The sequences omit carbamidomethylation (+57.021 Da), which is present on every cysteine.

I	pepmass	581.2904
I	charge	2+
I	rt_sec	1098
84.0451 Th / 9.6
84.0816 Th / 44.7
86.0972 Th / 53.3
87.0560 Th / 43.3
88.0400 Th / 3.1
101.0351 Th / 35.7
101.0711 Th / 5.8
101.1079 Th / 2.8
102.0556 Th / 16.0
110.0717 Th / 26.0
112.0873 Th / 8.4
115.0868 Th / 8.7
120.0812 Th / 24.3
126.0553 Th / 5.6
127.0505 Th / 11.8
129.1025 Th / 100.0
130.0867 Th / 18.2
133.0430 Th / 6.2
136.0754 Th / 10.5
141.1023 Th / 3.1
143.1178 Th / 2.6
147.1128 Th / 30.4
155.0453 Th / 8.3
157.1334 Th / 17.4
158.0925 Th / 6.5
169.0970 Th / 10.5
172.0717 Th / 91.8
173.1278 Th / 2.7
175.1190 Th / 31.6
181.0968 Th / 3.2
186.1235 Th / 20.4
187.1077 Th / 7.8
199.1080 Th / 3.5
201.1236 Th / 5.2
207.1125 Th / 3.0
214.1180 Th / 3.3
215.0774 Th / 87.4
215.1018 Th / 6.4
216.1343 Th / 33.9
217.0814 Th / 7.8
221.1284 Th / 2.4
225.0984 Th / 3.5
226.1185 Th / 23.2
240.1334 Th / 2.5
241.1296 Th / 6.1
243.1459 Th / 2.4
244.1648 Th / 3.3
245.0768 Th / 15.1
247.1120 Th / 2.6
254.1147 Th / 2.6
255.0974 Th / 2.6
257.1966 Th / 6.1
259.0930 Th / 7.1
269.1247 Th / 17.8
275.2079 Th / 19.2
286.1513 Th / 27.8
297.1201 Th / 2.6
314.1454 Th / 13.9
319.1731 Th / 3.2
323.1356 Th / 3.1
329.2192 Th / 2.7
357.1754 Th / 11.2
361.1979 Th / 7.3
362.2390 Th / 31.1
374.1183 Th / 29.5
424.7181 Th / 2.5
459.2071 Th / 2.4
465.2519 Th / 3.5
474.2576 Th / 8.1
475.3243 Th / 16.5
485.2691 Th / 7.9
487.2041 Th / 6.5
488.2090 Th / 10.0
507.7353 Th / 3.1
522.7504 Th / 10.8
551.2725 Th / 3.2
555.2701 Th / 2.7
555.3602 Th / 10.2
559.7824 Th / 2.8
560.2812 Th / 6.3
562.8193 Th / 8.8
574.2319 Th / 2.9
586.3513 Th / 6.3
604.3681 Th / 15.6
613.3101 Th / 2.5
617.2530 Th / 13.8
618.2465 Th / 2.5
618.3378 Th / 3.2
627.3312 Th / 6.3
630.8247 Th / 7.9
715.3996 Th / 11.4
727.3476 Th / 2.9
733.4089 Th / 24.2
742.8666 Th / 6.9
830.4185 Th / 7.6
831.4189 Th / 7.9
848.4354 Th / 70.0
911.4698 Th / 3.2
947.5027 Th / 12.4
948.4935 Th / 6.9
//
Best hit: (+43.01)-GNVDEELSKK - confident, 99%
PTMs: carbamylation on the N-terminus | Error: -0.9 ppm | Intensity explained: 56% | Cleavages seen: 9 of 9 | From protein: Protein phosphatase inhibitor 2 (PPP1R2, P41236) | Organism: Homo sapiens | Neutral mass: 1160.566 Da
Interpreted peaks:
- y1-H2O, 129.1025
- b2, 215.0774
- y7, 848.4354
- imm. L/I, 86.0972
- imm. K-NH3, 84.0816
- imm. N, 87.0560
- b1, 101.0351
- y3, 362.2390
- y1, 147.1128
- internal-DEE, 374.1183
- a3, 286.1513
- y6, 733.4089
- y2, 275.2079
- y1-NH3, 130.0867
- y4, 475.3243
- imm. E, 102.0556
- y5, 604.3681
- b3, 314.1454
- y8, 947.5027
- y6-H2O, 715.3996
- imm. E-H2O, 84.0451
- y8(2+), 474.2576
- y7-H2O+i, 831.4189
- y7-H2O, 830.4185
- internal-DEEL, 487.2041
- y5-H2O, 586.3513
- y2-H2O, 257.1966
- y8-H2O(2+), 465.2519
- imm. D, 88.0400
- imm. K, 101.1079
- internal-LSK, 329.2192
- b3-NH3, 297.1201
- y7(2+), 424.7181
- internal-EELS, 459.2071

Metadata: The specimen is from Homo sapiens. Experimental condition: material: lung tissue; clinical group: lung squamous cell carcinoma tumor; method: label-free LC-MS/MS, Q Exactive, basic reversed-phase fractionation; fraction: bRPLC fraction 07. Digestion protease: trypsin. The method of fragmentation was HCD.